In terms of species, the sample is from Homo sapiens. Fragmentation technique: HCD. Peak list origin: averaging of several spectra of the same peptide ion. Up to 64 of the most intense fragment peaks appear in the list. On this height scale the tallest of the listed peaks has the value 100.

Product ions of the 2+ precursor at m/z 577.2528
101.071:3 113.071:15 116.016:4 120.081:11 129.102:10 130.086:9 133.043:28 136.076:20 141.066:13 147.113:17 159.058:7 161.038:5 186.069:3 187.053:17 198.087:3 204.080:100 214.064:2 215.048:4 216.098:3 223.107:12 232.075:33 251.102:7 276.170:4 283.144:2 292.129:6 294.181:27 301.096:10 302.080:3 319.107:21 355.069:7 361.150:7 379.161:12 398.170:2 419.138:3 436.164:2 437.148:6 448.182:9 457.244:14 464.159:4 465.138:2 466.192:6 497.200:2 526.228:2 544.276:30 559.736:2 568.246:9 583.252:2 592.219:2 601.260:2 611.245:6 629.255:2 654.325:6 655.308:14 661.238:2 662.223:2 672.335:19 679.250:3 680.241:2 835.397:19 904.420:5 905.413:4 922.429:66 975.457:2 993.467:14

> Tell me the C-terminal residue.
Lysine, written K.

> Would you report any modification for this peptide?
Yes, the peptide is modified: carbamidomethylation on C1.

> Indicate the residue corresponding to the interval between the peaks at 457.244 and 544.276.
The step is 87.032; serine (S) has residue mass 87.032 and matches it.

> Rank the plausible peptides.
1. C[Carbamidomethyl]ASYQSYFK (prob. 99%)

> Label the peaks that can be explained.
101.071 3 Q immonium
113.071 15 ?
116.016 4 ?
120.081 11 F immonium
129.102 10 y1-18
130.086 9 y1-17
133.043 28 a1
136.076 20 Y immonium
141.066 13 ?
147.113 17 y1
159.058 7 ?
161.038 5 ?
186.069 3 ?
187.053 17 ?
198.087 3 int(QS-18)
204.080 100 a2
214.064 2 b2-18
215.048 4 ?
216.098 3 int(QS)
223.107 12 int(SY-28)
232.075 33 b2
251.102 7 int(SY)
276.170 4 y2-18
283.144 2 ?
292.129 6 int(YQ)
294.181 27 y2
301.096 10 b3-18
302.080 3 ?
319.107 21 b3
355.069 7 ?
361.150 7 int(SYQ-18)
379.161 12 int(SYQ)
398.170 2 int(SYF)
419.138 3 ?
436.164 2 ?
437.148 6 ?
448.182 9 ?
457.244 14 y3
464.159 4 b4-18
465.138 2 ?
466.192 6 int(SYQS)
497.200 2 ?
526.228 2 int(QSYF)
544.276 30 y4
559.736 2 ?
568.246 9 prec-18^2
583.252 2 ?
592.219 2 b5-18
601.260 2 ?
611.245 6 ?
629.255 2 ?
654.325 6 y5-18
655.308 14 y5-17
661.238 2 ?
662.223 2 ?
672.335 19 y5
679.250 3 b6-18
680.241 2 ?
835.397 19 y6
904.420 5 y7-18
905.413 4 y7-18 isotope
922.429 66 y7
975.457 2 y8-18
993.467 14 y8

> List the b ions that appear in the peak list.
b2 and b3.

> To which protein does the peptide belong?
Keratin, type I cuticular Ha3-I (KRT33A, O76009), residues 100 to 108.

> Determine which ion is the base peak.
m/z 204.080 corresponds to a2, i.e. the first 2 residues (CA), charge 1+, minus CO.